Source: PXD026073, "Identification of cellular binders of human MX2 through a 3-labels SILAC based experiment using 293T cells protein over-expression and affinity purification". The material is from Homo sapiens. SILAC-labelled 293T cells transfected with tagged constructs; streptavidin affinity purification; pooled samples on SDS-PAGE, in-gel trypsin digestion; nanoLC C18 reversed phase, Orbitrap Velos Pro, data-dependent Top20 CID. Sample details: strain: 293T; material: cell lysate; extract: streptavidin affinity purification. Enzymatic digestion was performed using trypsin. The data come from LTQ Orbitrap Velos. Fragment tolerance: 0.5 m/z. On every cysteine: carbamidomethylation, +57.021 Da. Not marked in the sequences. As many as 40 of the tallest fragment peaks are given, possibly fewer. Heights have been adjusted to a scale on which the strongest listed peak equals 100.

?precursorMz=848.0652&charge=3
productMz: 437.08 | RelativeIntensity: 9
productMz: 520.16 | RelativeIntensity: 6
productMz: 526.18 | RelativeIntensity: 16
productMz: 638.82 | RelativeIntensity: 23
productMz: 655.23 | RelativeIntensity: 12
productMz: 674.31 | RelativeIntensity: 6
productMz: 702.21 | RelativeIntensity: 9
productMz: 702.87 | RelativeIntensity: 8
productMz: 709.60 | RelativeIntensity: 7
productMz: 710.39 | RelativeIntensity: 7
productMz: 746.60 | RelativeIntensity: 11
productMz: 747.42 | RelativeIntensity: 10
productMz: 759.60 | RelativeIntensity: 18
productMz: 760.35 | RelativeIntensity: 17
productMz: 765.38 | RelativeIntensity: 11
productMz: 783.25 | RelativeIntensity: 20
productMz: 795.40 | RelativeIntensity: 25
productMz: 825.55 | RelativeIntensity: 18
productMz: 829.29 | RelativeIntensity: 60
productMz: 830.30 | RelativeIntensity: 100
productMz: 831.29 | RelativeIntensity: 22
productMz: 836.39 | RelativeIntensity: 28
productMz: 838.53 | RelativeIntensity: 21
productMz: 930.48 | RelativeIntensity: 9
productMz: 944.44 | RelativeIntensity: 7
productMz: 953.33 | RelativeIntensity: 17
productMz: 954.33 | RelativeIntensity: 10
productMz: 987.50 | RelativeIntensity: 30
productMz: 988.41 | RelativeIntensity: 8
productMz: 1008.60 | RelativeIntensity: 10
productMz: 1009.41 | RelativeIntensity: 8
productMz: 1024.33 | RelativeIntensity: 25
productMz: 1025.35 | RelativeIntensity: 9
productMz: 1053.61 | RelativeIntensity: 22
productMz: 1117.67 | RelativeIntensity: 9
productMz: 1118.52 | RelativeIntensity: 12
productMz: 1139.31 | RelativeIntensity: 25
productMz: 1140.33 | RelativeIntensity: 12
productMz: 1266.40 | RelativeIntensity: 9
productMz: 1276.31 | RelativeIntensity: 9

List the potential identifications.
CFEK[+4.0251]NEAIQAAHDAVAQEGQCR[+6.0201] (99%)

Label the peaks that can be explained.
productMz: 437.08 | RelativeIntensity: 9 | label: b3
productMz: 520.16 | RelativeIntensity: 6 | label: none
productMz: 526.18 | RelativeIntensity: 16 | label: y4
productMz: 638.82 | RelativeIntensity: 23 | label: y11^2
productMz: 655.23 | RelativeIntensity: 12 | label: y5
productMz: 674.31 | RelativeIntensity: 6 | label: y12^2
productMz: 702.21 | RelativeIntensity: 9 | label: b12^2
productMz: 702.87 | RelativeIntensity: 8 | label: none
productMz: 709.60 | RelativeIntensity: 7 | label: y13^2
productMz: 710.39 | RelativeIntensity: 7 | label: none
productMz: 746.60 | RelativeIntensity: 11 | label: none
productMz: 747.42 | RelativeIntensity: 10 | label: none
productMz: 759.60 | RelativeIntensity: 18 | label: none
productMz: 760.35 | RelativeIntensity: 17 | label: b13^2
productMz: 765.38 | RelativeIntensity: 11 | label: none
productMz: 783.25 | RelativeIntensity: 20 | label: y6
productMz: 795.40 | RelativeIntensity: 25 | label: b14^2
productMz: 825.55 | RelativeIntensity: 18 | label: none
productMz: 829.29 | RelativeIntensity: 60 | label: none
productMz: 830.30 | RelativeIntensity: 100 | label: y15^2
productMz: 831.29 | RelativeIntensity: 22 | label: none
productMz: 836.39 | RelativeIntensity: 28 | label: none
productMz: 838.53 | RelativeIntensity: 21 | label: none
productMz: 930.48 | RelativeIntensity: 9 | label: y17^2
productMz: 944.44 | RelativeIntensity: 7 | label: b17^2
productMz: 953.33 | RelativeIntensity: 17 | label: y8
productMz: 954.33 | RelativeIntensity: 10 | label: y8 iso1
productMz: 987.50 | RelativeIntensity: 30 | label: y18^2
productMz: 988.41 | RelativeIntensity: 8 | label: none
productMz: 1008.60 | RelativeIntensity: 10 | label: none
productMz: 1009.41 | RelativeIntensity: 8 | label: none
productMz: 1024.33 | RelativeIntensity: 25 | label: y9
productMz: 1025.35 | RelativeIntensity: 9 | label: y9 iso1
productMz: 1053.61 | RelativeIntensity: 22 | label: y19^2
productMz: 1117.67 | RelativeIntensity: 9 | label: none
productMz: 1118.52 | RelativeIntensity: 12 | label: y20^2
productMz: 1139.31 | RelativeIntensity: 25 | label: y10
productMz: 1140.33 | RelativeIntensity: 12 | label: y10 iso1
productMz: 1266.40 | RelativeIntensity: 9 | label: b11
productMz: 1276.31 | RelativeIntensity: 9 | label: none

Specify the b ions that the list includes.
b3, b11, b12, b13, b14 and b17.

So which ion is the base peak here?
m/z 830.30: y15^2, the last 15 residues (IQAAHDAVAQEGQCR), charge 2+.